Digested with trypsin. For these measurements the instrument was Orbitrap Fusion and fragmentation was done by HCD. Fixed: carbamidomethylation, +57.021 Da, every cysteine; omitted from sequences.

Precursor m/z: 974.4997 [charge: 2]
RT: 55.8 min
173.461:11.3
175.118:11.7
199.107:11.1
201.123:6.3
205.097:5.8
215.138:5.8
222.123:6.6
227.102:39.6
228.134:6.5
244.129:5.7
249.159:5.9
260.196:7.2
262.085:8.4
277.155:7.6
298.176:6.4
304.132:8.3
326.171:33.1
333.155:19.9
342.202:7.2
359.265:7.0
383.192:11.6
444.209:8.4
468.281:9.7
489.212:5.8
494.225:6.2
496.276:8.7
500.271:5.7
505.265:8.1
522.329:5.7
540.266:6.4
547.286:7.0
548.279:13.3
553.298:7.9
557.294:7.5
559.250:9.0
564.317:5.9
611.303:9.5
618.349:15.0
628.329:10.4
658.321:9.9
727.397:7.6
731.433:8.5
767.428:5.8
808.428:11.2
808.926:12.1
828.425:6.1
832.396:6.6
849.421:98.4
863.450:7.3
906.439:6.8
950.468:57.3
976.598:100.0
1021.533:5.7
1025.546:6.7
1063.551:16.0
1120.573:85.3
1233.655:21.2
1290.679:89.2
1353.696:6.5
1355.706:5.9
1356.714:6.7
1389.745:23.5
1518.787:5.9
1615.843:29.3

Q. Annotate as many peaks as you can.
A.
y1 +R 175.118
y5 548.279
y8 +PGF 849.421
y9 +T 950.468
y10 +I 1063.551
y11 +G 1120.573
y12 +L 1233.655
y13 +G 1290.679
y14 +V 1389.745
y15 +E 1518.787
y16 +P 1615.843
y16^2 808.428
b2 +FG 205.097
b3 +Q 333.155
b5 +PE 559.250
b6 +V 658.321
b8 +GL 828.425
y8-17 832.396
y17-18^2 863.450
TP internal 199.107
IT internal 215.138
PE internal 227.102
GLG internal 228.134
PEV internal 326.171
PEVG internal 383.192
PEVGL internal 496.276
PEVGLG internal 553.298
y16^2+i 808.926

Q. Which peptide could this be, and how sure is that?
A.
1. FGQPEVGLGITPGFSGTQR (99%)